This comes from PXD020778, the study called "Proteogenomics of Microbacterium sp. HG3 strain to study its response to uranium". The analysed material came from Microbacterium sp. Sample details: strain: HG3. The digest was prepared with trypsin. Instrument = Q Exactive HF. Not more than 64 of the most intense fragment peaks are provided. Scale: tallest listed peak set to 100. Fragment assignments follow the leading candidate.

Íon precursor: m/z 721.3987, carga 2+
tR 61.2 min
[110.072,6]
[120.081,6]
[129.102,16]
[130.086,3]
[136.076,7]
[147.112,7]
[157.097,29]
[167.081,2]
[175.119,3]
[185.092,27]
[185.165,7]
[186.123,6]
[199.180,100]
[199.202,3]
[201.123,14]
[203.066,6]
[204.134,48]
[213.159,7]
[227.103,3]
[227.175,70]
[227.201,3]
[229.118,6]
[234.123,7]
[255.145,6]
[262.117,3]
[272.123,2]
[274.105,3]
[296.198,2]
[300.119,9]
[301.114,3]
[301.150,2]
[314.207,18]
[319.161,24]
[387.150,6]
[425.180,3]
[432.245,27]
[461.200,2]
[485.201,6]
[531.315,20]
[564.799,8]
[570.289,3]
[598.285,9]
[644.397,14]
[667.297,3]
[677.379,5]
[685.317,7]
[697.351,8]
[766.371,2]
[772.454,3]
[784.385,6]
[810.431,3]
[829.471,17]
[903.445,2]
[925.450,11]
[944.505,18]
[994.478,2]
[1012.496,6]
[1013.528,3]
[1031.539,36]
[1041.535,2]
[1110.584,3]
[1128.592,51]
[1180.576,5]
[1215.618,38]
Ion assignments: 129.102 y1-H2O; 130.086 y1-NH3; 147.112 y1; 157.097 internal SP-CO; 167.081 internal SP-H2O; 185.092 internal SP; 185.165 internal IV-CO; 186.123 y2-H2O; 199.180 a2; 201.123 internal LS; 203.066 internal SD; 204.134 y2; 213.159 internal IV; 227.175 b2; 229.118 internal LD; 272.123 internal SPS; 296.198 b3-H2O; 300.119 internal PSD; 301.114 internal DGQ; 301.150 y3-H2O; 314.207 b3; 319.161 y3; 387.150 internal SPSD; 432.245 y4; 485.201 internal PSDGQ; 531.315 y5; 564.799 y11++; 598.285 internal PSDGQI; 644.397 y6; 772.454 y7; 829.471 y8; 944.505 y9; 1013.528 y10-H2O; 1031.539 y10; 1110.584 y11-H2O; 1128.592 y11; 1215.618 y12
Matches:
* LLSPSDGQIVLDGK (confidence 99%)
Modifications: none
Formula: C63H108N16O22
Mass error: +0.3 ppm
Matched intensity: 85%
Backbone bonds with an ion: 12 of 13
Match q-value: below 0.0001
Neutral mass: 1440.783 Da
Stretches of unproven order: none